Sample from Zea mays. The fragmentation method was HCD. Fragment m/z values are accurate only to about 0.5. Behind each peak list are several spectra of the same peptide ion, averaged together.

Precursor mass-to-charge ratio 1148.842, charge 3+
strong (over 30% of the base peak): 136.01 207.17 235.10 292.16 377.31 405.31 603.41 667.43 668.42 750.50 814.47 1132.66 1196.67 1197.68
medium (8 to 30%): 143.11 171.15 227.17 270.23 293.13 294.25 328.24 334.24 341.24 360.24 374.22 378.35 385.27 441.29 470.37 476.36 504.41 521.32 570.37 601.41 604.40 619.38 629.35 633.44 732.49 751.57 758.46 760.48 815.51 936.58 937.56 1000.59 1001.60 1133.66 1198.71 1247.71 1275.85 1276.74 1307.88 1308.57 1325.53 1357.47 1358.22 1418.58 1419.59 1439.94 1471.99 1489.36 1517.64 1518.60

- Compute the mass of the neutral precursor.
  (m/z − 1.00728) × 3 = 3443.504 Da.

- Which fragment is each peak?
  * 294.25 = y2 +FK
* 441.29 = y3 +M[+15.9949]
* 570.37 = y4 +E
* 667.43 = y5 +P
* 334.24 = y5 2+
* 814.47 = y6 +F
* 1000.59 = y7 +W
* 1196.67 = y9 +PV
* 1307.88 = y21 2+
* 1357.47 = y22 2+ +V
* 235.10 = b2 +AY
* 292.16 = b3 +G
* 405.31 = b4 +L
* 504.41 = b5 +V
* 619.38 = b6 +D
* 732.49 = b7 +I
* 1132.66 = b11
* 601.41 = b6-H2O
* 207.17 = a2
* 377.31 = a4
* 476.36 = a5
* 136.01 = Y immonium
* 668.42 = y5 iso1
* 815.51 = y6 iso1
* 1001.60 = y7 iso1
* 1133.66 = b11 iso1
* 1197.68 = y9 iso1

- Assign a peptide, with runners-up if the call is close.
  AYGLVDIVGDEMIDEHC[+57.0215]DTDPVWFPEM[+15.9949]FK, 99%

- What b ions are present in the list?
  b2, b3, b4, b5, b6, b7 and b11.

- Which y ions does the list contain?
  y2, y3, y4, y5, y6, y7, y9, y21 and y22.